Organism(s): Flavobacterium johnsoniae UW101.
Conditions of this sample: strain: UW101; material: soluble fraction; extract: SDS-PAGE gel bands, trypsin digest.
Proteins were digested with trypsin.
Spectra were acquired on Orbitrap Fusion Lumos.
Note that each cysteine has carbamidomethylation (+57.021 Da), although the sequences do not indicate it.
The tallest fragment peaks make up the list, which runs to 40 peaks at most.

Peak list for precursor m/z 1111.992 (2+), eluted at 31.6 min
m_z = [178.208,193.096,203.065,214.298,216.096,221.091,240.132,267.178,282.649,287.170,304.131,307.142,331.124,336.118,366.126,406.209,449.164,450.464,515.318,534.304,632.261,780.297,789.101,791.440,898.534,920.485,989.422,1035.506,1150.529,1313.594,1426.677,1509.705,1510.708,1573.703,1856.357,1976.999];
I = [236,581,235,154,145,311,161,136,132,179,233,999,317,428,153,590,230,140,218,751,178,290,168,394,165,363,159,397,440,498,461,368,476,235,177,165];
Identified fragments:
y_2 +CK: 307.142
y_3 +V: 406.209
y_4 +K: 534.304
y_7 +SGI: 791.440
y_8 +E: 920.485
y_9 +D: 1035.506
y_10 +D: 1150.529
y_11 +Y: 1313.594
y_12 +L: 1426.677
y_13 +M[Oxidation]: 1573.703
b_2 +GY: 221.091
b_3 +D: 336.118
b_7-H2O: 632.261
a_2: 193.096
int DS: 203.065
int SAG: 216.096
int GVM[Oxidation]: 304.131
int DSAG: 331.124
int YDS: 366.126
Proposed sequence: GYDSAGVM[Oxidation]LYDDESGIKVCK
Confidence: firm, 99%
Runners-up: none close
Modified residues: oxidation on M8; Elemental formula: C94H147N23O35S2; Theoretical neutral mass: 2221.9871 Da; Matched intensity: 68%; Protein: Glutamine--fructose-6-phosphate aminotransferase [isomerizing] (glmS, A5FLQ7); Location: 28-47; Organism: Flavobacterium johnsoniae; Measured neutral mass: 2221.969 Da; Order taken from the database: G1-Y2, S4-V7, S14-I16, C19-K20